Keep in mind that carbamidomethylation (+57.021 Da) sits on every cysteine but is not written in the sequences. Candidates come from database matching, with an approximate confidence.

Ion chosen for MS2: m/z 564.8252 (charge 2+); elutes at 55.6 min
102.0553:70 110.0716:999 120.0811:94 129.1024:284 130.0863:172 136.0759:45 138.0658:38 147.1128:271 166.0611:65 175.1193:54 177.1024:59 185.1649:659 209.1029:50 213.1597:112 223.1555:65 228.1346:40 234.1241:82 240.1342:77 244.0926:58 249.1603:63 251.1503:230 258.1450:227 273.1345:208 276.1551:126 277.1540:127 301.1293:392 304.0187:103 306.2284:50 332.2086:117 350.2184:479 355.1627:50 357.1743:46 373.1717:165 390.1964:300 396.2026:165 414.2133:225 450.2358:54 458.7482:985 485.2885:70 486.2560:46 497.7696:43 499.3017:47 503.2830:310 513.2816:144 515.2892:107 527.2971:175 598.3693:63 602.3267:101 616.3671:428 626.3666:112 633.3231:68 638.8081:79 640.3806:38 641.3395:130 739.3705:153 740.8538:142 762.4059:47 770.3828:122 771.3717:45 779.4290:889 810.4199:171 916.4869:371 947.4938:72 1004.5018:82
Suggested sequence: VLHYLLNEK
Assignment confidence: secure, 99%
Mass error: +1.7 ppm; Explained intensity: 81%; Residues the ladder does not order: none
Interpreted peaks: y1+ +K at 147.1128; y2+ +E at 276.1551; y3+ +N at 390.1964; y4+ +L at 503.2830; y5+ +L at 616.3671; y6+ +Y at 779.4290; y7+ +H at 916.4869; y7++ at 458.7482; y8++ +L at 515.2892; b2+ +VL at 213.1597; b3+ +H at 350.2184; b4+ +Y at 513.2816; b5+ +L at 626.3666; y1-H2O+ at 129.1024; y1-NH3+ at 130.0863; y2-H2O+ at 258.1450; y3-NH3+ at 373.1717; y4-NH3+ at 486.2560; y6-NH3+ at 762.4059; y7-NH3++ at 450.2358; b3-H2O+ at 332.2086; a2+ at 185.1649; a4+ at 485.2885; a5+ at 598.3693; internal-LH-CO at 223.1555; internal-LN at 228.1346; internal-NE at 244.0926; internal-YL-CO at 249.1603; internal-LH at 251.1503; internal-HY-CO at 273.1345; internal-YL at 277.1540; internal-HY at 301.1293; internal-LNE at 357.1743; internal-LHY at 414.2133; internal-LHYL at 527.2971; imm. E at 102.0553; imm. H at 110.0716; imm. Y at 136.0759

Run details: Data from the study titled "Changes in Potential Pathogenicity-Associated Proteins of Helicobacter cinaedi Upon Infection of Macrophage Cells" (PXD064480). Sample source (organism): Helicobacter cinaedi CCUG 18818 = ATCC BAA-847. Digestion protease: trypsin. MS used: Q Exactive HF.